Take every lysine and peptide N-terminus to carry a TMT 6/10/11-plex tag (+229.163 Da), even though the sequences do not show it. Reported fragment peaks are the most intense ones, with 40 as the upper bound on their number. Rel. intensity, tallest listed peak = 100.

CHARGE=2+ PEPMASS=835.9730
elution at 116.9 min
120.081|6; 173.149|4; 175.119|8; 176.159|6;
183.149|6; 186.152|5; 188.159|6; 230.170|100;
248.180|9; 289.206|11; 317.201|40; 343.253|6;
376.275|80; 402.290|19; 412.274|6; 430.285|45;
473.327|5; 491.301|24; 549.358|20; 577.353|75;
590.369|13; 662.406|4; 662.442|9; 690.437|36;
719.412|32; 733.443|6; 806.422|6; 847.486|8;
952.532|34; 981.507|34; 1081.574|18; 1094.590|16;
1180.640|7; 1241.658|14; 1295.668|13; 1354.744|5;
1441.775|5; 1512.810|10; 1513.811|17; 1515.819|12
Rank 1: SLFIFDEVDK
How sure: 0.99
Share of listed intensity explained: 84%; Bonds covered: 8 of 9; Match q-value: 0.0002; Observed mass: 1669.931 Da; Order not shown by the fragments: F5-D6
Fragment ions: 120.081 imm(F), 230.170 tag ion, 289.206 a1, 317.201 b1, 376.275 y1, 402.290 a2, 412.274 b2-H2O, 430.285 b2, 491.301 y2, 549.358 a3, 577.353 b3, 590.369 y3, 662.442 a4, 690.437 b4, 719.412 y4, 952.532 b6, 981.507 y6, 1081.574 b7, 1094.590 y7, 1180.640 b8, 1241.658 y8, 1295.668 b9, 1354.744 y9

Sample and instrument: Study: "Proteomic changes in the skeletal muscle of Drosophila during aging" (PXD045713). The sample comes from Drosophila melanogaster. Protein cleavage by trypsin. Note that the data were acquired on Orbitrap Fusion with HCD fragmentation.